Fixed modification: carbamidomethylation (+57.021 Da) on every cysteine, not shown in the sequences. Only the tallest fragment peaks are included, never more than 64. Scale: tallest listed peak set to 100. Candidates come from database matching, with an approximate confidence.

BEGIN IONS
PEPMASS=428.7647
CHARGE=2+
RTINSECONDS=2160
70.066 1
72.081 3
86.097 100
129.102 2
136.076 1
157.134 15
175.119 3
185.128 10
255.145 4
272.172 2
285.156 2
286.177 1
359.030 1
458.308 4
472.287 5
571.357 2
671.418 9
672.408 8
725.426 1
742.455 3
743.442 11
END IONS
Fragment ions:
ion	m/z
y1 +R	175.119
y4 +AVI	458.308
y6 +VD	672.408
y7 +A	743.442
b2 +IA	185.128
y7-18	725.426
a2	157.134
immonium V	72.081
immonium L/I	86.097
Proposed peptides: {"IAVDAVIR": "high, 95%"}
Mods: none
Error: -3.4 ppm
Backbone bonds with an ion: 4 of 7
Precursor neutral mass: 855.515 Da
Residues whose order the peaks leave open: V3-D4, A5-I7

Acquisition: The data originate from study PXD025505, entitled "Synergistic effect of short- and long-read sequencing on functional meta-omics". Sample conditions: organism: human gut metagenome; material: feces; clinical group: healthy; extract: protein fraction from sequential DNA/RNA/protein extraction, in-gel tryptic digest. The protease used was trypsin. Spectrometer: Q Exactive HF.